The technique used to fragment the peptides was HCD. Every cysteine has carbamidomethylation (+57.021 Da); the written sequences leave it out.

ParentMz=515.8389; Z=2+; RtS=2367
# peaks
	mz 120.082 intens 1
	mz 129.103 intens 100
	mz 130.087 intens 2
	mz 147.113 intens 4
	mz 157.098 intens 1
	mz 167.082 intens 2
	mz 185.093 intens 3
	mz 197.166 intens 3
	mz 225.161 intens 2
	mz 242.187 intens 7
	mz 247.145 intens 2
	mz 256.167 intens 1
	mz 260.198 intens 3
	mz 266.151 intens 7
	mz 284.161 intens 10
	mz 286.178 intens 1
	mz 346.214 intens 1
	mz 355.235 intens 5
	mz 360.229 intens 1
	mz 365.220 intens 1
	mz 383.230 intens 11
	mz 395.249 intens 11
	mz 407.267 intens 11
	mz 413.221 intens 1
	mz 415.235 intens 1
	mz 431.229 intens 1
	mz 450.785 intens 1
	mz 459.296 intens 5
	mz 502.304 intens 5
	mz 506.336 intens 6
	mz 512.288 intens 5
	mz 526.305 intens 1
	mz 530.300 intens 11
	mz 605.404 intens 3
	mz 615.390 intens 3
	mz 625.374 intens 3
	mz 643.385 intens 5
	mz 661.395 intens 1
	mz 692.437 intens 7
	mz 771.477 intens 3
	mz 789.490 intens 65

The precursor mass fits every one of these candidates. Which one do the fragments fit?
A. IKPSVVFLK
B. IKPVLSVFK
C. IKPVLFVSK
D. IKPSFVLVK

IKPSVVFLK, choice A. How many b and y ions does each candidate match? 11 for A, 6 for B, 6 for C and 7 for D.

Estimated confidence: 0.99
Ions assigned: 120.082 (Imm-F) | 129.103 (y1-H2O) | 130.087 (y1-NH3) | 147.113 (y1) | 157.098 (internal-PS-CO) | 167.082 (internal-PS-H2O) | 185.093 (internal-PS) | 225.161 (b2-NH3) | 242.187 (b2) | 247.145 (internal-VF) | 260.198 (y2) | 266.151 (internal-PSV-H2O) | 284.161 (internal-PSV) | 286.178 (internal-SVV) | 346.214 (internal-VVF) | 360.229 (internal-VFL) | 383.230 (internal-PSVV) | 395.249 (y7^2) | 407.267 (y3) | 450.785 (y8-NH3^2) | 459.296 (y8^2) | 506.336 (y4) | 530.300 (internal-PSVVF) | 605.404 (y5) | 643.385 (internal-PSVVFL) | 692.437 (y6) | 771.477 (b7) | 789.490 (y7)